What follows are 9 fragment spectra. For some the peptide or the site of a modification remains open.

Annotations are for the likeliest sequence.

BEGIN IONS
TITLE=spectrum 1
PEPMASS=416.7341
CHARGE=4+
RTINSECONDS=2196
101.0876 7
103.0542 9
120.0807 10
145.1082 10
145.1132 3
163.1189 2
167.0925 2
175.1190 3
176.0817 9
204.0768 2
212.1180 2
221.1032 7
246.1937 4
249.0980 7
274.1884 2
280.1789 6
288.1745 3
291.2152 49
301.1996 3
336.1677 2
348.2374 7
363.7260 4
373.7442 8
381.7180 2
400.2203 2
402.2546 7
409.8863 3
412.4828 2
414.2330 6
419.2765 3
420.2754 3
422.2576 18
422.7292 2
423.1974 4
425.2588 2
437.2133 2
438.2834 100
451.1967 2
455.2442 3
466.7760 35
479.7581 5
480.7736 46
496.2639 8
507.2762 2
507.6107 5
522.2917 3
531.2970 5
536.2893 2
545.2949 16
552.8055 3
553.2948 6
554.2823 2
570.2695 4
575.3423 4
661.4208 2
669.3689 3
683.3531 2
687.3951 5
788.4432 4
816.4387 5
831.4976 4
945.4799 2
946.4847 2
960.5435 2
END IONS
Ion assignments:
y2	438.2834
y1	291.2152
b6++	480.7736
b7++	545.2949
immonium F	120.0807
intact tag	145.1082
b5	831.4976
y3	575.3423
y2-H2O	420.2754
y3++	288.1745
b7-H2O++	536.2893
b6	960.5435
y1-NH3	274.1884
y6-NH3++	437.2133
parent-NH3++++	412.4828
Rank 1: (itraq4)-FK(itraq4)D(-h2o)LGEEHFK(itraq4), probability 0.55 / (itraq4)-FK(itraq4)DLGE(-h2o)EHFK(itraq4), probability 0.30 / other, probability 0.15
Protein: Albumin (ALB, P02769)
Protein's organism: Bos taurus
Neutral mass: 1662.907 Da

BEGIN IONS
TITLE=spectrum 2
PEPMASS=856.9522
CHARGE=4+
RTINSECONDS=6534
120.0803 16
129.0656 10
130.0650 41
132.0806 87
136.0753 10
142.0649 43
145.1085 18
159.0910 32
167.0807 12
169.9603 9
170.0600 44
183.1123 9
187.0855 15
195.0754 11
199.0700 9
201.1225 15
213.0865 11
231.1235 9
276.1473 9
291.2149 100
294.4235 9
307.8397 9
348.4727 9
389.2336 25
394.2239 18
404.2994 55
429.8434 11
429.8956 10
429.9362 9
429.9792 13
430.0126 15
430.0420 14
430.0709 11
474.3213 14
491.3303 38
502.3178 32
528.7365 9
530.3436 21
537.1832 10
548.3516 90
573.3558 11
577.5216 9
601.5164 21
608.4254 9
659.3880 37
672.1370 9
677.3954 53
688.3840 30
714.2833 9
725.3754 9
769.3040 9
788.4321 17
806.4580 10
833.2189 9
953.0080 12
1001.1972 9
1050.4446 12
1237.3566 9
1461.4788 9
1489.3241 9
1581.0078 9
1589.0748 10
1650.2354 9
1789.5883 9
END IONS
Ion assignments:
y1	291.2149
y4	548.3516
y2	404.2994
y5	677.3954
y3	491.3303
y5-H2O	659.3880
immonium W	159.0910
b3	502.3178
b5	688.3840
b2	389.2336
y4-H2O	530.3436
y6-H2O++	394.2239
intact tag	145.1085
y6-NH3	788.4321
int(VT)	201.1225
a3	474.3213
b4	573.3558
int(VT-H2O)	183.1123
b1	276.1473
Rank 1: (itraq4)-MLLADQGQSWK(itraq4)EEVVTVETWQEGSLK(itraq4) at M+1, probability 0.90
Calculated monoisotopic mass: 3422.7757 Da
Intensity explained: 49%
Protein: Glutathione S-transferase P (GSTP1, P09211)
Protein's organism: Homo sapiens
Neutral mass: 3423.780 Da (M+1 peak)

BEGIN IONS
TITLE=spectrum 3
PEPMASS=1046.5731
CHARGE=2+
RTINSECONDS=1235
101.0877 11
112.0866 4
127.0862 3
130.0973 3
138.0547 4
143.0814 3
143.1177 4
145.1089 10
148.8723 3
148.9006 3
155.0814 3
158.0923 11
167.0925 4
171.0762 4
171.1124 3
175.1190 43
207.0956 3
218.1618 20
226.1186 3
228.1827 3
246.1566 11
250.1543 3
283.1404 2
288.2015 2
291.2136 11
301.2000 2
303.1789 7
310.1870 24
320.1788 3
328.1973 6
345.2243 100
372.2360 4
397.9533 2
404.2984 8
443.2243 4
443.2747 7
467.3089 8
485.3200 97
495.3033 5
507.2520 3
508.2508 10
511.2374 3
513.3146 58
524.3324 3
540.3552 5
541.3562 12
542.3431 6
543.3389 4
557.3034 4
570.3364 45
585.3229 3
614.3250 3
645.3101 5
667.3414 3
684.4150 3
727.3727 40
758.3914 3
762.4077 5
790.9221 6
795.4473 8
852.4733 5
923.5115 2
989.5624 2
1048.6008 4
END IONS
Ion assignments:
y3	345.2243
a4	485.3200
b4	513.3146
b5	570.3364
y1	175.1190
y7	727.3727
a1	218.1618
y1-NH3	158.0923
b1	246.1566
intact tag	145.1089
b7	795.4473
b2	303.1789
int(P(ox)GK(itraq4))	443.2747
a5	542.3431
y3-NH3	328.1973
b4-H2O	495.3033
b8	852.4733
y5	557.3034
a3	372.2360
y4-NH3	443.2243
immonium R-NH3	112.0866
int(P(ox)G)	171.0762
int(IG-CO)	143.1177
y10++	585.3229
int(GP)	155.0814
y6	614.3250
int(GP-CO)	127.0862
int(P(ox)G-CO)	143.0814
int(IG)	171.1124
int(PQ)	226.1186
b9	923.5115
int(GPQ)	283.1404
y2	288.2015
Rank 1: (itraq4)-TGPIGPQGAP(ox)GK(itraq4)P(ox)GPDGLR, probability 0.75 / other, probability 0.25
Neutral mass: 2091.132 Da

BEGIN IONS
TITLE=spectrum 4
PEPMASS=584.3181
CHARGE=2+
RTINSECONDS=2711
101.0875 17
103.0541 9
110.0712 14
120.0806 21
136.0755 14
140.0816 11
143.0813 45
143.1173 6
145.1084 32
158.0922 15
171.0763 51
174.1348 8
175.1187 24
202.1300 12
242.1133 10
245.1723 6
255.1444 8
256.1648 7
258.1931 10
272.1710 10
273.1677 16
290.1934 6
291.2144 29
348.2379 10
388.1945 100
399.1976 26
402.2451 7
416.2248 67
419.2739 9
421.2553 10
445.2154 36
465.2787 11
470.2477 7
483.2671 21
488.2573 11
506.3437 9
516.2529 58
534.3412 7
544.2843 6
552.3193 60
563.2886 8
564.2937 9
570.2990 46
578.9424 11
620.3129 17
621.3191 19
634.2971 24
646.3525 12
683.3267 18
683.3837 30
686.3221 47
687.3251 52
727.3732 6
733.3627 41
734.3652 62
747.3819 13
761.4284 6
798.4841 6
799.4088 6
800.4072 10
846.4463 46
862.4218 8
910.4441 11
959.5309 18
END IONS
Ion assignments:
parent-CH4SO++	552.3193
y6-CH4SO	570.2990
y8-CH4SO	846.4463
intact tag	145.1084
y7-CH4SO	683.3837
y1	175.1187
y6	634.2971
y5-CH4SO	483.2671
y1-NH3	158.0922
immonium Y	136.0755
y7	747.3819
y8	910.4441
y2	272.1710
b2	421.2553
b1	258.1931
a3	506.3437
y2-NH3	255.1444
b3	534.3412
b6-CH4SO	761.4284
Rank 1: (itraq4)-IYISGM(ox)APR, probability 0.70 / other, probability 0.30
Neutral mass: 1166.622 Da

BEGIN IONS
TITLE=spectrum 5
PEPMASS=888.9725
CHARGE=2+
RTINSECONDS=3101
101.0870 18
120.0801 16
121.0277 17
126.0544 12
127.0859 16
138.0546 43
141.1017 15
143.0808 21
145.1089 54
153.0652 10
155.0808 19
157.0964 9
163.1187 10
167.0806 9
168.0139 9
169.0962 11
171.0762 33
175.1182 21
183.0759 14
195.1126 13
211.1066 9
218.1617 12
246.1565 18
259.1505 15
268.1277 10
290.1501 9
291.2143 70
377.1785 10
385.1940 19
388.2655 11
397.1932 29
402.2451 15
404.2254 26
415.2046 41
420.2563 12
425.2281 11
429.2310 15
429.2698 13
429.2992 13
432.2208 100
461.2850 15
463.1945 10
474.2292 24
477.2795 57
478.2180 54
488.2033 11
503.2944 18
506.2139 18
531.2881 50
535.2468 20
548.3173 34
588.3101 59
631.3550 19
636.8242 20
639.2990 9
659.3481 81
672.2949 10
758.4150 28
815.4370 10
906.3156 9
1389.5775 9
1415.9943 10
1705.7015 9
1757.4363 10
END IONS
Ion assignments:
b3	432.2208
b6	659.3481
y1	291.2143
b5	588.3101
y3	477.2795
intact tag	145.1089
b4	531.2881
y4	548.3173
int(P(ox)G)	171.0762
b7	758.4150
a3	404.2254
int(P(ox)G-CO)	143.0808
int(GP)	155.0808
a6	631.3550
b1	246.1565
a4	503.2944
immonium F	120.0801
int(GP-CO)	127.0859
y2-H2O	402.2451
y2	420.2563
a1	218.1617
int(GPP(ox))	268.1277
b8	815.4370
int(VG)	157.0964
int(PP(ox))	211.1066
Rank 1: (itraq4)-TGEVGAVGPP(ox)GFAGEK(itraq4), probability 0.65 / (itraq4)-TGEVGAVGP(ox)PGFAGEK(itraq4), probability 0.10 / other, probability 0.25
Neutral mass: 1775.930 Da

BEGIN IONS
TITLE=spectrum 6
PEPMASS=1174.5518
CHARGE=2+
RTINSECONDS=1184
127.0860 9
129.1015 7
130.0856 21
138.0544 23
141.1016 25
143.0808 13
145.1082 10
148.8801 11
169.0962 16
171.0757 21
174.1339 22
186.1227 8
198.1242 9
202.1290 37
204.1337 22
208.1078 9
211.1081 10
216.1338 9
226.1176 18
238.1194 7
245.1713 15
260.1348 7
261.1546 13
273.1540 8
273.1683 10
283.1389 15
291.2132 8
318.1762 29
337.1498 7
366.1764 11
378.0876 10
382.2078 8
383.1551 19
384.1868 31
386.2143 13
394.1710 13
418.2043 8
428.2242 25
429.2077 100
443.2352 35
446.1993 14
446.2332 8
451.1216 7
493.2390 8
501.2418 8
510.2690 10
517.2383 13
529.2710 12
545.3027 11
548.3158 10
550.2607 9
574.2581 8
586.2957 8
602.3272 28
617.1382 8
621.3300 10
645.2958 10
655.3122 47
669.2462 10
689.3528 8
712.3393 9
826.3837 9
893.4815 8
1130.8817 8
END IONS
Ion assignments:
b1	202.1290
y6	602.3272
b3	428.2242
a1	174.1339
y5	545.3027
intact tag	145.1082
Rank 1: (itraq4)-GEPGDDGPSGAEGPPGPQGLAGQ(deam)R, probability 0.35 / (itraq4)-GEPGDDGPSGAEGPPGPQGLAGQR at M+1, probability 0.05 / other, probability 0.60
Neutral mass: 2347.089 Da

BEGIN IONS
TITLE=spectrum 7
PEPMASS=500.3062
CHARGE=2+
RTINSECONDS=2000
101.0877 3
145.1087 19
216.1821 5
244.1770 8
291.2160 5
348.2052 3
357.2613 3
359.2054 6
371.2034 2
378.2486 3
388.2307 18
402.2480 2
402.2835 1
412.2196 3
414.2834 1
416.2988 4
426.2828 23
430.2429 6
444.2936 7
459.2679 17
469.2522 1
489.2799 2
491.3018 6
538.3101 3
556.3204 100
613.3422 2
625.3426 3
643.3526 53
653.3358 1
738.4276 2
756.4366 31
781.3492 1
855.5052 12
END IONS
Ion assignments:
y4	556.3204
y5	643.3526
y6	756.4366
b3-H2O	426.2828
intact tag	145.1087
y2	388.2307
y3	459.2679
b1	244.1770
b3	444.2936
parent-H2O++	491.3018
a1	216.1821
y1	291.2160
a3	416.2988
y5-H2O	625.3426
y4-H2O	538.3101
b2	357.2613
y6-H2O	738.4276
y2-NH3	371.2034
Rank 1: (itraq4)-VLSPAD(-h2o)K(itraq4), probability 0.90
Calculated monoisotopic mass: 998.6004 Da
Intensity explained: 87%
Protein: Hemoglobin subunit alpha (HBA1, P69905)
Protein's organism: Homo sapiens
Neutral mass: 998.598 Da

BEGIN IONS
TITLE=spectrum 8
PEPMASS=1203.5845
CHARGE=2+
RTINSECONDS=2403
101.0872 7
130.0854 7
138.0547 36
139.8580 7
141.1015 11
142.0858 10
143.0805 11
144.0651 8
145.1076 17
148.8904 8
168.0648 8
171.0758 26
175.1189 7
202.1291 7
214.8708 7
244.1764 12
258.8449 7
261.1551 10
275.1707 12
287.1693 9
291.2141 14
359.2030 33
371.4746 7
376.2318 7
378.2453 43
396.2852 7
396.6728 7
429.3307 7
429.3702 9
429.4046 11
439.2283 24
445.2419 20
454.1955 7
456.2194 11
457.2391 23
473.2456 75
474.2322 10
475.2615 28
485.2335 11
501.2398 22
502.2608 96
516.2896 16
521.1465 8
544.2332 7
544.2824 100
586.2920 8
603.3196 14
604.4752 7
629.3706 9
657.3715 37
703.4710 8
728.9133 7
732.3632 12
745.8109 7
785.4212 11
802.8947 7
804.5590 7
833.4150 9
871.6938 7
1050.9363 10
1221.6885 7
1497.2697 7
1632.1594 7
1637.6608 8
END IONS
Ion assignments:
b4	544.2824
b3	473.2456
y2	378.2453
b5	657.3715
b2	359.2030
y3	475.2615
intact tag	145.1076
a4	516.2896
y4	603.3196
y1	291.2141
y5	732.3632
b1	244.1764
b3-NH3	456.2194
b6	785.4212
a5	629.3706
y6	833.4150
y4-NH3	586.2920
Rank 1: (itraq4)-VDNALQSGNSQESVTEQD(-h2o)SK(itraq4), probability 0.90
Calculated monoisotopic mass: 2405.1550 Da
Intensity explained: 44%
Neutral mass: 2405.154 Da

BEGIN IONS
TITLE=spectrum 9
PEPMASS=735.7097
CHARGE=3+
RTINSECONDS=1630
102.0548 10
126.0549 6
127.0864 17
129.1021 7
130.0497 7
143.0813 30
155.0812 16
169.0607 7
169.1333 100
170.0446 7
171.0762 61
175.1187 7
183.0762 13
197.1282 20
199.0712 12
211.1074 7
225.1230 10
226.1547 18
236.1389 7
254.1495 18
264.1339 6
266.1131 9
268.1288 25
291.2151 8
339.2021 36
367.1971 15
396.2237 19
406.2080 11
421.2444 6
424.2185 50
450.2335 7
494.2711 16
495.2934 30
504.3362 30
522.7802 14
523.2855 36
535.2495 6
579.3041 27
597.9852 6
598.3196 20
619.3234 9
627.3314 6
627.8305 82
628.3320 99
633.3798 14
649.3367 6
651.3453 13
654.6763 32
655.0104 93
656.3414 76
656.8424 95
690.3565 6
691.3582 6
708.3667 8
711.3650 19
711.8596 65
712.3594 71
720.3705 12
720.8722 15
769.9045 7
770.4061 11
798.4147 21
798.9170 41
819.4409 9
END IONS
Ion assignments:
y3	504.3362
y8++	494.2711
y9++	522.7802
y4	633.3798
immonium E	102.0548
y6	819.4409
y1	175.1187
Rank 1: (itraq4)-GEPGPAGPQ(deam)GAPGPAGEEGK(itraq4)R, probability 0.35 / (itraq4)-GEPGPAGPQGAPGPAGEEGK(itraq4)R at M+1, probability 0.05 / other, probability 0.60
Neutral mass: 2204.107 Da

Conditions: The sample was prepared from Homo sapiens. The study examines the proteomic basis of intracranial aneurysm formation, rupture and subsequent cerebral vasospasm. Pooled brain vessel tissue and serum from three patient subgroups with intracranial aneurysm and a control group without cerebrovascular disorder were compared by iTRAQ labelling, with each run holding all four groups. Pooled tissue disrupted in liquid nitrogen, lysed in 0.5% SDS/100 mM TEAB, BCA assay; serum pooled and depleted with MARS-14 column; iTRAQ labelling; LC-MS/MS on LTQ Orbitrap. Experimental condition: material: brain vessel tissue; groups in itraq mix: control and three intracranial aneurysm subgroups (pooled). Digestion of the proteins employed trypsin. Instrument: LTQ Orbitrap; fragmentation: HCD.